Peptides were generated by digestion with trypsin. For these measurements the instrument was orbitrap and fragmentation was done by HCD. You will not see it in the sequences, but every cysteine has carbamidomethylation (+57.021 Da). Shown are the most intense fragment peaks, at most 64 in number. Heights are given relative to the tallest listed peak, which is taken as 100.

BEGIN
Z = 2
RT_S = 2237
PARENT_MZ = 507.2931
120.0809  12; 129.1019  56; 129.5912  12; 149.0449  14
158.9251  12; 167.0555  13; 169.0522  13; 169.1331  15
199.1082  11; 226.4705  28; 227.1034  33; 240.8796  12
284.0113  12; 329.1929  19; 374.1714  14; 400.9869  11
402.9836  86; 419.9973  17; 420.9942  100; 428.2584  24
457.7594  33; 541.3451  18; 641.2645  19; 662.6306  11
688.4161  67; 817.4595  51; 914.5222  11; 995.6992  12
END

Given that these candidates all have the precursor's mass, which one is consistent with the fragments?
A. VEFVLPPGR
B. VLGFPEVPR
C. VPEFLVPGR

Select C (VPEFLVPGR).

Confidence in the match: 0.99
Annotated peaks: y3 +PGR (329.1929), y4 +V (428.2584), y5 +L (541.3451), y6 +F (688.4161), y7 +E (817.4595), y8 +P (914.5222), y8++ (457.7594), a2 (169.1331), int. PEF (374.1714), immonium F (120.0809)